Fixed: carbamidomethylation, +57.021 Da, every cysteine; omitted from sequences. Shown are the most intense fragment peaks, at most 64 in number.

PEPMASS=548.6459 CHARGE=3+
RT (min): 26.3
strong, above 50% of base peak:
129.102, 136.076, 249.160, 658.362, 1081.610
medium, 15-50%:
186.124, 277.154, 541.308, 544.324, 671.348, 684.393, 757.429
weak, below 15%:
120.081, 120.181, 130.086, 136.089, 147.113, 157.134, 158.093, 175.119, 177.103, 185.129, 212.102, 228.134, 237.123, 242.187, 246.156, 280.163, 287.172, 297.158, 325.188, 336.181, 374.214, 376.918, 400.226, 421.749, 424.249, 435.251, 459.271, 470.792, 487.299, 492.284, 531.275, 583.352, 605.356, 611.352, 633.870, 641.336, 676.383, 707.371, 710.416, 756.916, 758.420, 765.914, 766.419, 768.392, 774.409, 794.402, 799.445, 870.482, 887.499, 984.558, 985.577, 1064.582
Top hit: LYTGKPNLVNGLQAR
Confidence: 99%
Chemical formula: C73H122N22O21 | Error: +0.2 ppm | Cleavages seen: 14 of 14 | Measured neutral mass: 1642.916 Da | Residues whose order the peaks leave open: none
Ions assigned: 136.076 is imm(Y), 158.093 is y1-NH3, 175.119 is y1, 186.124 is GK internal, 212.102 is PN internal, 228.134 is NL internal, 246.156 is y2, 249.160 is a2, 277.154 is b2, 287.172 is TGK internal, 325.188 is PNL internal, 374.214 is y3, 435.251 is b8-H2O^2, 487.299 is y4, 541.308 is y10^2, 544.324 is y5, 605.356 is y11^2, 633.870 is y12^2, 641.336 is y6-NH3, 658.362 is y6, 684.393 is y13^2, 756.916 is y14-H2O^2, 757.429 is y7, 765.914 is y14^2, 774.409 is b7, 887.499 is b8, 984.558 is y9, 1064.582 is y10-NH3, 1081.610 is y10

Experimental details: Sample from Homo sapiens. Experimental condition: strain: A431; treatment: BH3-mimetic cocktail (ABT-737 plus S63845); dose: 2.5 µM ABT-737, 0.5 µM S63845. Enzymatic digestion was performed using trypsin. Acquisition: HCD on Orbitrap Eclipse.